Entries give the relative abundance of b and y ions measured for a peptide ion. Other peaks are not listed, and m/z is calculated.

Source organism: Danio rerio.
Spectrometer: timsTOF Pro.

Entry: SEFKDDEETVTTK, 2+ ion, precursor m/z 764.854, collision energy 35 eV
<pre>
m/z 607.272 (I=999) b5
m/z 492.245 (I=982) b4
m/z 851.342 (I=916) b7
m/z 549.324 (I=882) y5
m/z 1081.432 (I=866) b9
m/z 349.208 (I=833) y3
m/z 248.160 (I=733) y2
m/z 1037.463 (I=716) y9
m/z 1180.500 (I=699) b10
m/z 217.082 (I=633) b2
m/z 807.409 (I=549) y7
m/z 722.299 (I=450) b6
m/z 448.277 (I=400) y4
m/z 364.150 (I=316) b3
m/z 678.367 (I=300) y6
m/z 980.384 (I=216) b8
m/z 1165.558 (I=200) y10
m/z 922.436 (I=183) y8
m/z 1281.548 (I=150) b11
m/z 1382.596 (I=150) b12
</pre>

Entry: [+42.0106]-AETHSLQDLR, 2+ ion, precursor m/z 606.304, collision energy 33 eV
<pre>
m/z 731.405 (I=999) y6
m/z 288.203 (I=933) y2
m/z 531.289 (I=789) y4
m/z 481.204 (I=697) b4
m/z 403.230 (I=579) y3
m/z 243.098 (I=526) b2
m/z 568.236 (I=526) b5
m/z 969.511 (I=381) y8
m/z 344.145 (I=355) b3
m/z 809.379 (I=315) b7
m/z 868.464 (I=276) y7
m/z 924.406 (I=263) b8
m/z 644.373 (I=158) y5
</pre>

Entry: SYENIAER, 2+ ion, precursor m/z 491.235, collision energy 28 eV
<pre>
m/z 731.368 (I=999) y6
m/z 251.103 (I=782) b2
m/z 488.283 (I=727) y4
m/z 304.162 (I=684) y2
m/z 375.199 (I=619) y3
m/z 602.326 (I=500) y5
m/z 494.188 (I=358) b4
m/z 380.145 (I=337) b3
m/z 607.272 (I=119) b5
m/z 894.432 (I=109) y7
</pre>

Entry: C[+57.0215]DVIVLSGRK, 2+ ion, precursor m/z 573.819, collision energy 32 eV
<pre>
m/z 375.133 (I=999) b3
m/z 560.352 (I=577) y5
m/z 659.420 (I=513) y6
m/z 772.504 (I=288) y7
m/z 488.217 (I=219) b4
m/z 871.572 (I=175) y8
m/z 360.235 (I=133) y3
m/z 447.267 (I=129) y4
m/z 276.065 (I=110) b2
m/z 1000.524 (I=76) b9
m/z 700.370 (I=70) b6
m/z 303.214 (I=43) y2
m/z 587.286 (I=43) b5
m/z 986.599 (I=39) y9
</pre>